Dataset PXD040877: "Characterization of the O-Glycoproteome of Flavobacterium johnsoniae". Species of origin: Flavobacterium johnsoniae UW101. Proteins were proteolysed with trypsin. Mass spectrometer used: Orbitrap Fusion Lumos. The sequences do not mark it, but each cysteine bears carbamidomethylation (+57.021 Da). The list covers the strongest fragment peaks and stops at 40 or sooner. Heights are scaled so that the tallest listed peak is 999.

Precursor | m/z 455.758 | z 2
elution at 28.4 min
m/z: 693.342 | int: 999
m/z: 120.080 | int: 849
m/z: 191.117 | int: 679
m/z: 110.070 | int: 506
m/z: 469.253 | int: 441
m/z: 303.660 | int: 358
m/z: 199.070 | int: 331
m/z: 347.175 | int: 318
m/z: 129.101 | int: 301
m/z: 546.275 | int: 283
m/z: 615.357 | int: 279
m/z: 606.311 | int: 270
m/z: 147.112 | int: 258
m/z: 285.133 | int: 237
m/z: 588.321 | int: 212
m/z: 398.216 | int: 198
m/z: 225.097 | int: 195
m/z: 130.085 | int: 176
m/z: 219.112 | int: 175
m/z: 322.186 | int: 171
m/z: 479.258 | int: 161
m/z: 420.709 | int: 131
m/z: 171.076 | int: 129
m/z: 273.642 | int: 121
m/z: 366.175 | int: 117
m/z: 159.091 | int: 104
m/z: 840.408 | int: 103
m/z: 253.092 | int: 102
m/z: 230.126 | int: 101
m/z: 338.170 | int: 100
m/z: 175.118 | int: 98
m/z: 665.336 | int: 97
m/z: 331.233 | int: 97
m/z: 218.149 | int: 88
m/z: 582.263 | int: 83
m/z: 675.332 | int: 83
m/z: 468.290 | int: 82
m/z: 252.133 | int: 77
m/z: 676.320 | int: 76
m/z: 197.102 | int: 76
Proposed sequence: HDLIWVK
Confidence: confident, 98%
Close rivals: n/a
Chemical formula: C44H67N11O10
Calculated mass: 909.5072 Da
Matched intensity: 22%
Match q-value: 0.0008
Protein: Uncharacterized protein (Fjoh_3305, A5FEP7)
Taxon: Flavobacterium johnsoniae
Order not fixed by the main ion series: H1-D2
Fragment annotation:
y1: 147.112
b2: 253.092
b3: 366.175
b4: 479.258
b5: 665.336
y1-H2O: 129.101
y1-NH3: 130.085
a2: 225.097
imm(H): 110.070
imm(W): 159.091